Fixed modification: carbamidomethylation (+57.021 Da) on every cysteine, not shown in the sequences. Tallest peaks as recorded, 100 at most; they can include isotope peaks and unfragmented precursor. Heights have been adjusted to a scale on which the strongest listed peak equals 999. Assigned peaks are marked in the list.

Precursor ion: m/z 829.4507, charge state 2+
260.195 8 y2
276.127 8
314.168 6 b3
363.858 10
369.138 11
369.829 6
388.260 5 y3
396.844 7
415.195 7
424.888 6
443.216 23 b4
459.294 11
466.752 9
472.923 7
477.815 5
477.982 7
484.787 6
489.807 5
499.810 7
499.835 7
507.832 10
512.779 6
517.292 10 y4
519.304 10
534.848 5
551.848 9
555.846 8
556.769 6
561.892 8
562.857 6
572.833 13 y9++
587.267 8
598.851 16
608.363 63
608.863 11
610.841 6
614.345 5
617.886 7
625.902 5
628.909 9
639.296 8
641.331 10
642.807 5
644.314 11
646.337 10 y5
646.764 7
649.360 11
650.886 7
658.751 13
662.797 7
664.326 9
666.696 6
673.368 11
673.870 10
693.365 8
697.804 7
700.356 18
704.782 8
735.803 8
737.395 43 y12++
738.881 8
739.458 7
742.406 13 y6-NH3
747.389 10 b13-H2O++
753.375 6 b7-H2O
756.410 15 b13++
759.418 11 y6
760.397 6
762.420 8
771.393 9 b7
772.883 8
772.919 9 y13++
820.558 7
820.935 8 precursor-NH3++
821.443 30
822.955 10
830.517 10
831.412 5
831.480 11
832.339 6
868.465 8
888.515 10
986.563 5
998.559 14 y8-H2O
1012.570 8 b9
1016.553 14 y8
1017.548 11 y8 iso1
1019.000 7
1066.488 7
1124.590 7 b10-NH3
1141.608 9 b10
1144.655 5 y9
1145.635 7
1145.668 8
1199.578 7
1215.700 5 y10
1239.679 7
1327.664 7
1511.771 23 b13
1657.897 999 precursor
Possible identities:
1. LAEEAKEKLEEQIK, probable, 90%
Modified residues: none | Elemental formula: C72H124N18O26 | Theoretical neutral mass: 1656.8934 Da | Share of listed intensity explained: 66% | Bonds covered: 13 of 13 | Protein match: ATP synthase subunit b (atpF, Q9AB66) | Position in protein: 94-107 | Observed mass: 1656.887 Da

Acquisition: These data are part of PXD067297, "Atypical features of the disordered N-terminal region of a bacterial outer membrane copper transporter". Organism of origin: Caulobacter vibrioides NA1000. Sample details: strain: NA1000; medium: PYE. Digest: trypsin. What were the spectra measured on? timsTOF Pro.